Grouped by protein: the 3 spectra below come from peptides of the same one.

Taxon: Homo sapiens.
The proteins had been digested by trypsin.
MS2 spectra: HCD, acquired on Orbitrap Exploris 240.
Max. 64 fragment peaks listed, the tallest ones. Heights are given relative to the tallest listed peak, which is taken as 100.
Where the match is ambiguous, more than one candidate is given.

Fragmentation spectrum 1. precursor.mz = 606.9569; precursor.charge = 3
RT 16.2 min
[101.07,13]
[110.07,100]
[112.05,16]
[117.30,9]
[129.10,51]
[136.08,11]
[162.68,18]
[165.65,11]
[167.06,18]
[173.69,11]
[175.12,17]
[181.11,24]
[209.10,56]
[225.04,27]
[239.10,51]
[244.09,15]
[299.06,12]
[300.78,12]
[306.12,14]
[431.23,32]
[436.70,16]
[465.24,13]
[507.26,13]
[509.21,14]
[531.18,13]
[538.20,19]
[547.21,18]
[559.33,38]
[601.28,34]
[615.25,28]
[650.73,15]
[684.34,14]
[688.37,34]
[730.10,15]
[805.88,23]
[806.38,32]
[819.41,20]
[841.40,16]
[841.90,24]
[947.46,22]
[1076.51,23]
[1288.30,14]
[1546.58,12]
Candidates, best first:
1) HADQYKEQMEKANAR, 0.99
Fragment matches: 175.12 [y1], 431.23 [y4], 559.33 [y5], 688.37 [y6], 819.41 [y7], 947.46 [y8], 1076.51 [y9], 684.34 [y11^2], 805.88 [y13^2], 841.40 [y14^2], 209.10 [b2], 615.25 [b5], 436.70 [b7^2], 465.24 [y8-18^2], 306.12 [b3-18], 181.11 [a2], 601.28 [p-17^3], 244.09 [int. DQ], 101.07 [imm Q], 110.07 [imm H], 136.08 [imm Y], 806.38 [y13^2 iso1], 841.90 [y14^2 iso1]

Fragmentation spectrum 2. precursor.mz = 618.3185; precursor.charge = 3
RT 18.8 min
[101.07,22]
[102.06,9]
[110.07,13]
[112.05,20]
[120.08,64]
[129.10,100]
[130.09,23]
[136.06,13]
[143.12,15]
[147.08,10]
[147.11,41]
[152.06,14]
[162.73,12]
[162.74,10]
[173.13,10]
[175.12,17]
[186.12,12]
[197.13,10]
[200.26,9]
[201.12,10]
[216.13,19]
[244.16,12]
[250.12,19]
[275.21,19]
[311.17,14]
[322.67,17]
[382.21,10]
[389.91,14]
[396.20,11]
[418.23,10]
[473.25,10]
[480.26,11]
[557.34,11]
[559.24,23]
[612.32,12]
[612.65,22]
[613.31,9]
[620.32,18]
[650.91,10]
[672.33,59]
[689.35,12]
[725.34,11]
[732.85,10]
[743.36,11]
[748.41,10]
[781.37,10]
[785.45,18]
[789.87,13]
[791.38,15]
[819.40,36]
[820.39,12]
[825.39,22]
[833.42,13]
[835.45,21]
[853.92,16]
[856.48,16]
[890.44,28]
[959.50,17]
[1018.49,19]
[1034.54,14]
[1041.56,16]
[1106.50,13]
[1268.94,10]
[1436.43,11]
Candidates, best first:
1) ASRDEIFAQSKESEKK, 0.99
Fragment matches: 147.11 [y1], 275.21 [y2], 620.32 [y5], 748.41 [y6], 835.45 [y7], 418.23 [y7^2], 1034.54 [y9], 559.24 [b5], 672.33 [b6], 819.40 [b7], 890.44 [b8], 1018.49 [b9], 725.34 [b13^2], 789.87 [b14^2], 853.92 [b15^2], 129.10 [y1-18], 130.09 [y1-17], 473.25 [y8-18^2], 781.37 [b14-17^2], 612.32 [p-18^3], 612.65 [p-17^3], 216.13 [int. SK], 101.07 [imm Q], 102.06 [imm E], 120.08 [imm F]

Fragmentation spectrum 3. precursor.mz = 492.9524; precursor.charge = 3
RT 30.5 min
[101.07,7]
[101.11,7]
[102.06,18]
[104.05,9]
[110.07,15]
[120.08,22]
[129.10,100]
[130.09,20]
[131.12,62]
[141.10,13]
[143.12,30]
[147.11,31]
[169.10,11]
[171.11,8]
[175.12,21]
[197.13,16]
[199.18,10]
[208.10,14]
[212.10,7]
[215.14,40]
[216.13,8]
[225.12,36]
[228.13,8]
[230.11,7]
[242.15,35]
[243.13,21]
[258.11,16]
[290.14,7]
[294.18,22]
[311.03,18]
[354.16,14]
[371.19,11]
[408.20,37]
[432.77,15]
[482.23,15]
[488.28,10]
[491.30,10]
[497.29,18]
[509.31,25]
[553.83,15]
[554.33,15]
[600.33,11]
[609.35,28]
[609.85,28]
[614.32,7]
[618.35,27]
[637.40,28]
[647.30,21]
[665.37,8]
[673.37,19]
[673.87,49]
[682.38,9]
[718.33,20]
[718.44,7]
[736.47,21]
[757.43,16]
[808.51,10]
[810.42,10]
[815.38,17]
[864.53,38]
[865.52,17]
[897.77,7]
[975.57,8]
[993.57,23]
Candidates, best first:
1) LQELEGAVKSKFK, 0.99
Fragment matches: 147.11 [y1], 294.18 [y2], 509.31 [y4], 637.40 [y5], 736.47 [y6], 864.53 [y8], 432.77 [y8^2], 993.57 [y9], 497.29 [y9^2], 553.83 [y10^2], 618.35 [y11^2], 682.38 [y12^2], 242.15 [b2], 371.19 [b3], 129.10 [y1-18], 130.09 [y1-17], 491.30 [y4-18], 975.57 [y9-18], 488.28 [y9-18^2], 609.35 [y11-18^2], 609.85 [y11-17^2], 673.87 [y12-17^2], 225.12 [b2-17], 354.16 [b3-17], 143.12 [int. AV-28], 171.11 [int. AV], 215.14 [int. EL-28], 216.13 [int. KS], 228.13 [int. GAV], 230.11 [int. QE-28], 243.13 [int. EL], 258.11 [int. QE], 101.07 [imm Q], 101.11 [imm K], 102.06 [imm E], 120.08 [imm F], 554.33 [y10^2 iso1]

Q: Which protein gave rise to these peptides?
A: Myosin-10 (MYH10, P35580).